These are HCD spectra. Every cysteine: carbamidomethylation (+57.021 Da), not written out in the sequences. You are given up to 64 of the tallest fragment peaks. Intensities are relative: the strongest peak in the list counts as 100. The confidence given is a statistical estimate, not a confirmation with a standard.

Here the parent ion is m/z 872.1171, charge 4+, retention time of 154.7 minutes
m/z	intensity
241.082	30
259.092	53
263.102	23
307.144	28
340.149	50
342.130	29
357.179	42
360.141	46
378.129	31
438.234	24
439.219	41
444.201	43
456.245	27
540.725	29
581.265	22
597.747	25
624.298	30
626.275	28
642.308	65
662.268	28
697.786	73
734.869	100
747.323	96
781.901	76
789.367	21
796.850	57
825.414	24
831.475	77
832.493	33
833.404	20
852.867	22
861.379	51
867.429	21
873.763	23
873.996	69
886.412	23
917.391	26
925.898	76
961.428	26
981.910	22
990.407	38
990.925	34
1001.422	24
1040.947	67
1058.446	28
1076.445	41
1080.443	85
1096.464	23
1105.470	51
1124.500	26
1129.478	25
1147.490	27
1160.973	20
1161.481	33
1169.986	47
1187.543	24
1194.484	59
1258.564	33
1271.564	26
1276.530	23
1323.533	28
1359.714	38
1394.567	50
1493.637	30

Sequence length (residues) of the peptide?
30 residues in total.

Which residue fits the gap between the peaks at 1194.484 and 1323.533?
The residue mass of glutamate (E) is 129.043, which matches the gap of 129.049.

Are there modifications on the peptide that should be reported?
The answer is no.

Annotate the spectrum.
307.144: y2, 444.201: y3, 581.265: y4, 1080.443: y8, 540.725: y8(2+), 1194.484: y9, 597.747: y9(2+), 1323.533: y10, 662.268: y10(2+), 1394.567: y11, 697.786: y11(2+), 1493.637: y12, 747.323: y12(2+), 796.850: y13(2+), 861.379: y14(2+), 925.898: y15(2+), 990.407: y16(2+), 1040.947: y17(2+), 1105.470: y18(2+), 1169.986: y19(2+), 357.179: b3, 456.245: b4, 642.308: b6, 789.367: b7, 1076.445: b10, 1147.490: b11, 1276.530: b12, 852.867: y14-NH3(2+), 917.391: y15-NH3(2+), 981.910: y16-NH3(2+), 1096.464: y18-H2O(2+), 1160.973: y19-H2O(2+), 1161.481: y19-NH3(2+), 340.149: b3-NH3, 438.234: b4-H2O, 439.219: b4-NH3, 624.298: b6-H2O, 1001.422: b9-H2O, 1058.446: b10-H2O, 1129.478: b11-H2O, 241.082: int EE-H2O, 259.092: int EE, 263.102: int FD, 342.130: int EET-H2O, 360.141: int EET, 378.129: int FDD

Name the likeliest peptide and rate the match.
QVEVGEFDDGAEETEEEVVAENPCQNHHCK - confident, 99%

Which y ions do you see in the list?
y2, y3, y4, y8, y9, y10, y11, y12, y13, y14, y15, y16, y17, y18 and y19.